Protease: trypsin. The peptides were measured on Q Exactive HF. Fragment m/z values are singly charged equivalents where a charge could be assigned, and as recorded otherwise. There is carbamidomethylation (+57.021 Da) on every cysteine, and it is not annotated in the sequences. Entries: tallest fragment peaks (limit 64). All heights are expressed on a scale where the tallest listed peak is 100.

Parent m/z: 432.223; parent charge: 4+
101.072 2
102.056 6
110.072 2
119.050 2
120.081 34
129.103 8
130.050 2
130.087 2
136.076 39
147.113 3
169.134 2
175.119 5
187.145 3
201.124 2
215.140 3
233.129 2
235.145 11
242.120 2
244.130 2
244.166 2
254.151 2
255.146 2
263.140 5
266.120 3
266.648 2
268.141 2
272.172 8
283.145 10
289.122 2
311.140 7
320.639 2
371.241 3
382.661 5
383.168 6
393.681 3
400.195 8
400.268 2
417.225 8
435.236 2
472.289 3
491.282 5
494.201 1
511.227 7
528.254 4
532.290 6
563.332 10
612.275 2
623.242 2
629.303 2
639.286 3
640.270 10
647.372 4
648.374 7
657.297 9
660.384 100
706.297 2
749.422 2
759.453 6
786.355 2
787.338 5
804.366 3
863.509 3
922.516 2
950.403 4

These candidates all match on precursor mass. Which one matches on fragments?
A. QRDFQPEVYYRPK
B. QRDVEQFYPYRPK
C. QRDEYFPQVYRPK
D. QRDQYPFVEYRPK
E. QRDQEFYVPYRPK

E. Matched b and y ions per candidate: 5 for A, 6 for B, 5 for C, 6 for D and 11 for E.

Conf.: almost certain
Fragment assignments:
101.072,a(1)
102.056,Imm-E
120.081,Imm-F
129.103,y(1)-H2O
130.087,y(1)-NH3
136.076,Imm-Y
147.113,y(1)
235.145,internal YV-CO
244.166,y(2)
263.140,internal YV
268.141,b(2)-NH3
283.145,internal FY-CO
311.140,internal FY
320.639,b(5)-NH3++
383.168,b(3)-NH3
393.681,b(6)-H2O++
400.195,b(3)
400.268,y(3)
417.225,internal PYR
511.227,b(4)-NH3
528.254,b(4)
563.332,y(4)
629.303,a(5)
639.286,b(5)-H2O
640.270,b(5)-NH3
657.297,b(5)
660.384,y(5)
759.453,y(6)
786.355,b(6)-H2O
787.338,b(6)-NH3
804.366,b(6)
922.516,y(7)
950.403,b(7)-NH3